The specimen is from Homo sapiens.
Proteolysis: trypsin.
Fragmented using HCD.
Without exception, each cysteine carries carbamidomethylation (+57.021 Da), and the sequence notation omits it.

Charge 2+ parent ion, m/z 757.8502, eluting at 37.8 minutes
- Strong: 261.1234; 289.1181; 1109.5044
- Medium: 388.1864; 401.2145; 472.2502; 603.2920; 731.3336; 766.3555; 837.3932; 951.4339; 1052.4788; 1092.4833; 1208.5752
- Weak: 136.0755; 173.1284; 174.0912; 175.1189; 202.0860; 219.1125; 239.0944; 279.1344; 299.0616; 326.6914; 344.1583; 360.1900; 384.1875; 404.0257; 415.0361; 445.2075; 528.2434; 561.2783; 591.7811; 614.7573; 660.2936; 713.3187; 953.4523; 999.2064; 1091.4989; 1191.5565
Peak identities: 175.1189 y1, 401.2145 y3, 472.2502 y4, 603.2920 y5, 766.3555 y6, 837.3932 y7, 951.4339 y8, 1052.4788 y9, 1109.5044 y10, 1208.5752 y11, 384.1875 y3-NH3, 1091.4989 y10-H2O, 1092.4833 y10-NH3, 1191.5565 y11-NH3, 289.1181 b2-H2O, 388.1864 b3-H2O, 445.2075 b4-H2O, 660.2936 b6-H2O, 731.3336 b7-H2O, 279.1344 a2, 344.1583 int. GTNA, 136.0755 immonium Y
ID: (ac)-TYVGTNAYMAPER [near certain]
Mods: acetylation on the N-terminus; Formula: C66H99N17O22S; Monoisotopic mass: 1513.6871 Da; Mass error: -0.8 ppm; Backbone bonds with an ion: 10 of 12; Protein: Dual specificity mitogen-activated protein kinase kinase 5 (MAP2K5, Q13163); Neutral mass: 1513.686 Da; Stretches of unproven order: T1-Y2, P11-E12